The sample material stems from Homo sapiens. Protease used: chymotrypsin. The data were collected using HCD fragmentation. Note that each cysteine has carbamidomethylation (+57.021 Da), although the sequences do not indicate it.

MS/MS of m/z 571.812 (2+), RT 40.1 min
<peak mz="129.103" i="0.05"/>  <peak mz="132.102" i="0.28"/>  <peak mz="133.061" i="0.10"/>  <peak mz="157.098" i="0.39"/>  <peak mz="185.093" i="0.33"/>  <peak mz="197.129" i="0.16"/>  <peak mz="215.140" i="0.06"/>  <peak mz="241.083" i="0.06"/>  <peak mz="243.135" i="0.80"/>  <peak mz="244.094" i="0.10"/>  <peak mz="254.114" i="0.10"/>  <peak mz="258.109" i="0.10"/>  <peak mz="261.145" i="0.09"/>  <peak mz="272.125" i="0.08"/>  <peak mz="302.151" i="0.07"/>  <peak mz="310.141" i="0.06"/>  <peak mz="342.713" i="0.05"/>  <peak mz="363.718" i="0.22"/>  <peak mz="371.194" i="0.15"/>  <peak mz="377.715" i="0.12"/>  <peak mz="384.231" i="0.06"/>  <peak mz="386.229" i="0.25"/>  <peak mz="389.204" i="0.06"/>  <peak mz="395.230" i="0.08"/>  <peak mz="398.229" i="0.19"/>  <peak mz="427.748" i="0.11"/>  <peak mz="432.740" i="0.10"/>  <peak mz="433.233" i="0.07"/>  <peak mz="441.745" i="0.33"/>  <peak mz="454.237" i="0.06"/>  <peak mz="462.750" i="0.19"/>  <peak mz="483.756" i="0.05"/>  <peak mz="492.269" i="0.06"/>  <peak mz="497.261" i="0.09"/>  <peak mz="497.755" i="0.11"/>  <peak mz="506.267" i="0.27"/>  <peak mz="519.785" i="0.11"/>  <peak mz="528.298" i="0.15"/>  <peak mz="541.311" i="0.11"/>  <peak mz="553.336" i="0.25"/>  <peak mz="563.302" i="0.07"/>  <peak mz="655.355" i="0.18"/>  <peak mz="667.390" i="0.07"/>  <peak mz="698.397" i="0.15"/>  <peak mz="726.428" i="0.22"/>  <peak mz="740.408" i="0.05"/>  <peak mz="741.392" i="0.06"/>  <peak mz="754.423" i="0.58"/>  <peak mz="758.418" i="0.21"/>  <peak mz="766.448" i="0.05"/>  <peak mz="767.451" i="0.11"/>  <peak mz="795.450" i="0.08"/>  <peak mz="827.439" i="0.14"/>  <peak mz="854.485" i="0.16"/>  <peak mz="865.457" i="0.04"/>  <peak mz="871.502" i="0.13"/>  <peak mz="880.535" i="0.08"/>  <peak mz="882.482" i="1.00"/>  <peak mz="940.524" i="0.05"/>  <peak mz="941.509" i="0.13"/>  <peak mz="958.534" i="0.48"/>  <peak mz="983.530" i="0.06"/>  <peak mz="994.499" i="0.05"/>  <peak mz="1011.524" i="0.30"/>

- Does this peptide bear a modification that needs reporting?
  None.

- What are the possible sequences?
  SPSIRNVQEL
Probability correct: 99%

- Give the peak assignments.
  y1+ at 132.102, y2+ at 261.145, y3+ at 389.204, y6+ at 758.418, y7+ at 871.502, y8+ at 958.534, y9++ at 528.298, b2+ at 185.093, b3+ at 272.125, b5+ at 541.311, b6+ at 655.355, b7+ at 754.423, b7++ at 377.715, b8+ at 882.482, b8++ at 441.745, b9+ at 1011.524, b9++ at 506.267, y2-H2O+ at 243.135, y3-H2O+ at 371.194, y6-H2O+ at 740.408, y6-NH3+ at 741.392, y8-H2O+ at 940.524, y8-NH3+ at 941.509, y9-NH3++ at 519.785, b3-H2O+ at 254.114, b8-NH3+ at 865.457, b8-H2O++ at 432.740, b8-NH3++ at 433.233, b9-NH3+ at 994.499, b9-H2O++ at 497.261, b9-NH3++ at 497.755, a2+ at 157.098, a7+ at 726.428, a8+ at 854.485, a9+ at 983.530, parent-NH3++ at 563.302, internal QE at 258.109, internal PSIRNV at 667.390